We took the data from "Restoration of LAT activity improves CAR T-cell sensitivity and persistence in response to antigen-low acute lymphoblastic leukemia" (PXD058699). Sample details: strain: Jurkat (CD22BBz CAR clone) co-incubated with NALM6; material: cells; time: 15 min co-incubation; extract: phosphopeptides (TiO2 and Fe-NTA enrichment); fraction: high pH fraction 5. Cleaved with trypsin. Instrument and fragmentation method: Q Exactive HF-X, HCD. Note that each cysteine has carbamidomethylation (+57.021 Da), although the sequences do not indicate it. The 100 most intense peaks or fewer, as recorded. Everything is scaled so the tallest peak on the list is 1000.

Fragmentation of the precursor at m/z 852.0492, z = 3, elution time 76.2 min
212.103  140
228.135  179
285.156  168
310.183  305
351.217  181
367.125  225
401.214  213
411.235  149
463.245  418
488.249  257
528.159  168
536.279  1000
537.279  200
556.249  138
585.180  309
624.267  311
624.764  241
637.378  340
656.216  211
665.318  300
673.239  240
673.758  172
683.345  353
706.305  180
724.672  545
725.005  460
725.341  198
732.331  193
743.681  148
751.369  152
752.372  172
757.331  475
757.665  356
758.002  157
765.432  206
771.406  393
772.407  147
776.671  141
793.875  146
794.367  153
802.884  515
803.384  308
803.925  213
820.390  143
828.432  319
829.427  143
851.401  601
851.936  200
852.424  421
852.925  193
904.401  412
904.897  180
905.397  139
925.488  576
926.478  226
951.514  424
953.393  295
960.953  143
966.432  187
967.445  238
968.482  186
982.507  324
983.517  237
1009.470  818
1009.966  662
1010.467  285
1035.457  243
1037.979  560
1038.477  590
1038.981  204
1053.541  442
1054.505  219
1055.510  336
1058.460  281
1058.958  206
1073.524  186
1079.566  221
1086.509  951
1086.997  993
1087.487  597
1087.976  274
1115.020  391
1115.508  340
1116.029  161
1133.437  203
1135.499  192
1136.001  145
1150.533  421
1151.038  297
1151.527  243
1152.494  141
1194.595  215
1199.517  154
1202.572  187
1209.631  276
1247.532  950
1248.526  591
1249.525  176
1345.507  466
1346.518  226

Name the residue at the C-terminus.
That is arginine (R).

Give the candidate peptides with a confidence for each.
GVAGPGPIGR[Label:13C(6)]EPDPDS[Phospho]DWEPEER[Label:13C(6)], probability 0.99

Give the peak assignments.
212.103 → internal GPG
228.135 → b3
285.156 → b4
310.183 → y2
536.279 → b7
537.279 → b7 13C
624.267 → y10-H3PO4++
624.764 → y10-H3PO4++ 13C
665.318 → y5
904.401 → y15-H3PO4++
904.897 → y15-H3PO4++ 13C
905.397 → y15-H3PO4++ 13C2
953.393 → y15++
960.953 → b19-H3PO4++
966.432 → y7
1009.470 → b20-H3PO4++
1009.966 → b20-H3PO4++ 13C
1010.467 → b20-H3PO4++ 13C2
1035.457 → y8-H3PO4
1037.979 → y18-H3PO4++
1038.477 → y18-H3PO4++ 13C
1038.981 → y18-H3PO4++ 13C2
1058.460 → b20++
1058.958 → b20++ 13C
1086.509 → y19-H3PO4++
1115.020 → y20-H3PO4++
1133.437 → y8
1135.499 → y19++
1136.001 → y19++ 13C
1150.533 → y21-H3PO4++
1151.038 → y21-H3PO4++ 13C
1199.517 → y21++
1209.631 → b13
1247.532 → y10-H3PO4
1248.526 → y10-H3PO4 13C
1249.525 → y10-H3PO4 13C2
1345.507 → y10
1346.518 → y10 13C

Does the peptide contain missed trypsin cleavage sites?
None.

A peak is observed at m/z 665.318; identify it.
m/z 665.318 corresponds to y5, i.e. the last 5 residues (EPEER), charge 1+.

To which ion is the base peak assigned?
m/z 536.279 is assigned as b7, that is, the first 7 residues (GVAGPGP), charge 1+.